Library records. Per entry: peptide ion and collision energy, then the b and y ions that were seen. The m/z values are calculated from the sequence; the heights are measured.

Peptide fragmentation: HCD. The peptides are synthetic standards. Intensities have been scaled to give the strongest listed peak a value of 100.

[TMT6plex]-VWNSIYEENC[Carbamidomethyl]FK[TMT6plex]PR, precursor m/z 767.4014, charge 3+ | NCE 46
(175.119 52%) [y1],
(272.172 79%) [y2],
(329.239 100%) [b1],
(388.753 2%) [y4++],
(468.768 2%) [y5++],
(515.318 45%) [b2],
(525.789 3%) [y6++],
(590.311 2%) [y7++],
(629.361 74%) [b3],
(716.393 84%) [b4],
(736.364 2%) [y9++],
(776.498 8%) [y4],
(829.477 22%) [b5],
(893.443 3%) [y12++],
(936.529 7%) [y5],
(992.540 6%) [b6],
(1050.572 10%) [y6],
(1121.583 5%) [b7],
(1179.614 8%) [y7],
(1308.657 7%) [y8],
(1471.720 8%) [y9],
(1584.804 2%) [y10],
(1671.836 2%) [y11]

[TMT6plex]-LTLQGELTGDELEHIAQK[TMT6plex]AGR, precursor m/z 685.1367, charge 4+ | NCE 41
(175.119 17%) [y1],
(232.140 8%) [y2],
(303.178 10%) [y3],
(330.721 2%) [y4++],
(343.254 33%) [b1],
(370.563 5%) [y8+++],
(394.751 3%) [y5++],
(430.269 22%) [y6++],
(444.302 100%) [b2],
(486.811 16%) [y7++],
(494.286 1%) [y11+++],
(555.341 52%) [y8++],
(557.386 90%) [b3],
(619.862 25%) [y9++],
(660.435 6%) [y4],
(676.404 18%) [y10++],
(685.445 52%) [b4],
(740.925 14%) [y11++],
(742.466 55%) [b5],
(788.494 6%) [y5],
(798.439 7%) [y12++],
(826.950 19%) [y13++],
(859.531 28%) [y6],
(871.509 61%) [b6],
(877.473 19%) [y14++],
(934.015 4%) [y15++],
(972.615 13%) [y7],
(984.593 5%) [b7],
(1109.674 10%) [y8],
(1238.717 4%) [y9]

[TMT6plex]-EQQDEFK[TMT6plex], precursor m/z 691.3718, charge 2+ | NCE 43
(359.213 96%) [b1],
(376.276 76%) [y1],
(487.271 45%) [b2],
(523.344 59%) [y2],
(615.330 30%) [b3],
(652.387 52%) [y3],
(730.357 100%) [b4],
(767.414 24%) [y4],
(859.399 42%) [b5],
(895.472 13%) [y5],
(1006.468 22%) [b6],
(1023.531 12%) [y6]

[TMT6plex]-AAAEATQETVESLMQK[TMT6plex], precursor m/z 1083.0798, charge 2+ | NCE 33
(301.207 45%) [b1],
(372.244 60%) [b2],
(376.276 69%) [y1],
(443.282 58%) [b3],
(504.334 62%) [y2],
(572.324 100%) [b4],
(635.375 66%) [y3],
(643.361 66%) [b5],
(744.409 51%) [b6],
(748.459 25%) [y4],
(835.491 58%) [y5],
(872.468 40%) [b7],
(964.534 64%) [y6],
(1001.510 45%) [b8],
(1063.602 29%) [y7],
(1102.558 29%) [b9],
(1164.650 43%) [y8],
(1201.626 24%) [b10],
(1293.692 34%) [y9],
(1330.669 34%) [b11],
(1417.701 18%) [b12],
(1421.751 27%) [y10],
(1522.798 25%) [y11],
(1593.836 21%) [y12],
(1661.825 5%) [b14],
(1722.878 13%) [y13]

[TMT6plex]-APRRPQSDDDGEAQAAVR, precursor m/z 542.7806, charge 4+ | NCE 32
(175.119 15%) [y1],
(208.634 2%) [y4++],
(272.664 3%) [y5++],
(274.187 7%) [y2],
(301.207 1%) [b1],
(308.182 4%) [y6++],
(341.540 1%) [b7+++],
(345.224 21%) [y3],
(355.735 2%) [b4++],
(379.882 100%) [b8+++],
(416.262 59%) [y4],
(418.225 45%) [b9+++],
(456.567 47%) [b10+++],
(475.574 9%) [b11+++],
(518.588 57%) [b12+++],
(542.267 55%) [b13+++],
(544.320 37%) [y5],
(569.320 17%) [b8++],
(584.954 29%) [b14+++],
(608.633 9%) [b15+++],
(615.357 27%) [y6],
(626.833 9%) [b9++],
(632.312 3%) [b16+++],
(684.347 13%) [b10++],
(712.858 11%) [b11++],
(744.400 3%) [y7],
(777.379 44%) [b12++],
(801.421 12%) [y8],
(812.897 25%) [b13++],
(876.927 5%) [b14++],
(912.445 1%) [b15++],
(916.448 11%) [y9],
(947.964 1%) [b16++],
(1031.475 25%) [y10]

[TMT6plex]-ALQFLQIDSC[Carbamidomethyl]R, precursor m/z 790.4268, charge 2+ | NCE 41
(175.119 52%) [y1],
(301.207 77%) [b1],
(335.150 6%) [y2],
(414.291 41%) [b2],
(422.182 100%) [y3],
(537.209 9%) [y4],
(542.350 68%) [b3],
(650.293 6%) [y5],
(689.418 52%) [b4],
(778.351 8%) [y6],
(802.502 24%) [b5],
(891.435 10%) [y7],
(930.561 15%) [b6],
(1038.504 12%) [y8],
(1158.672 6%) [b8],
(1166.562 6%) [y9],
(1279.646 8%) [y10]

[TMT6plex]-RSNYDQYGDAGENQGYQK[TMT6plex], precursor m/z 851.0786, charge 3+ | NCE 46
(193.639 2%) [b1++],
(294.177 5%) [b3++],
(375.708 5%) [b4++],
(376.276 46%) [y1],
(386.271 9%) [b1],
(433.222 100%) [b5++],
(473.303 2%) [b2],
(483.764 2%) [y6++],
(497.251 17%) [b6++],
(504.334 29%) [y2],
(578.783 4%) [b7++],
(587.346 5%) [b3],
(607.294 5%) [b8++],
(664.807 30%) [b9++],
(667.398 9%) [y3],
(724.419 18%) [y4],
(728.836 4%) [b11++],
(750.410 5%) [b4],
(865.437 38%) [b5],
(966.521 3%) [y6],
(993.495 6%) [b6],
(1328.607 5%) [b9]

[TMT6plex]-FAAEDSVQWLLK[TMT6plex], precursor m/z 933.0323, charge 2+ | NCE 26
(376.276 100%) [y1],
(377.239 40%) [b1],
(448.276 32%) [b2],
(489.360 58%) [y2],
(519.313 24%) [b3],
(602.444 41%) [y3],
(648.355 32%) [b4],
(763.382 100%) [b5],
(788.523 38%) [y4],
(850.414 17%) [b6],
(916.582 36%) [y5],
(949.483 35%) [b7],
(1077.541 46%) [b8],
(1102.682 72%) [y7],
(1217.709 18%) [y8],
(1263.621 23%) [b9],
(1346.752 16%) [y9],
(1376.705 33%) [b10],
(1417.789 20%) [y10],
(1488.826 22%) [y11],
(1489.789 41%) [b11]